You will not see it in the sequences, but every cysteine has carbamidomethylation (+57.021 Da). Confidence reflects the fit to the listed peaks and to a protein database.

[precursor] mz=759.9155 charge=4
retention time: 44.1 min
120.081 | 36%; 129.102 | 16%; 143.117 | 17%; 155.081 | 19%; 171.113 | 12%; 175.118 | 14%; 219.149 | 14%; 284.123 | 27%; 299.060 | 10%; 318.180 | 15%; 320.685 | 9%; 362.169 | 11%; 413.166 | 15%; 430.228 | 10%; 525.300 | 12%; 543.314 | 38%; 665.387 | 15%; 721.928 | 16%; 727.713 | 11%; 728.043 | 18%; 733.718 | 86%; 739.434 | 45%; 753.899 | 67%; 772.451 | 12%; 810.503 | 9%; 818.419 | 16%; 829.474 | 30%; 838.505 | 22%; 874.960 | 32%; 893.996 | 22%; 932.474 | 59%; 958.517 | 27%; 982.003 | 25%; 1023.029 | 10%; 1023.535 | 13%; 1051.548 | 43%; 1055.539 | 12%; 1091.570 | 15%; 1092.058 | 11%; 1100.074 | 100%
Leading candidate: [Acetyl]-ATSKLPVVPGEEENTILMAKERLEALR
Chance of being right: 0.99
Other contenders: -
PTMs: acetylation on the N-terminus
Chemical formula: C132H226N36O43S
Calculated monoisotopic mass: 3035.6325 Da
Intensity explained: 62%
Cleavages seen: 14 of 26
Protein match: Interferon-inducible GTPase 5 (IRGC, Q6NXR0)
Organism: Homo sapiens
Order taken from the database: A1-K4, L17-L26
Peaks accounted for: {"y1": 175.118, "y11²⁺": 665.387, "y12²⁺": 721.928, "y13²⁺": 772.451, "y14²⁺": 829.474, "y15²⁺": 893.996, "y16²⁺": 958.517, "y17²⁺": 1023.029, "y18²⁺": 1051.548, "y19²⁺": 1100.074, "y19³⁺": 733.718, "b4": 430.228, "b5": 543.314, "b6²⁺": 320.685, "b7": 739.434, "b8": 838.505, "y19-NH3²⁺": 1091.570, "b3-H2O": 284.123, "b5-H2O": 525.300, "a8": 810.503, "internal PG": 155.081, "internal PGEE": 413.166, "y17²⁺+i": 1023.535}

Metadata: In terms of species, the sample is from Homo sapiens. Conditions of this sample: material: ejaculated spermatozoa. Digestion protease: trypsin. Fragmentation was carried out by HCD.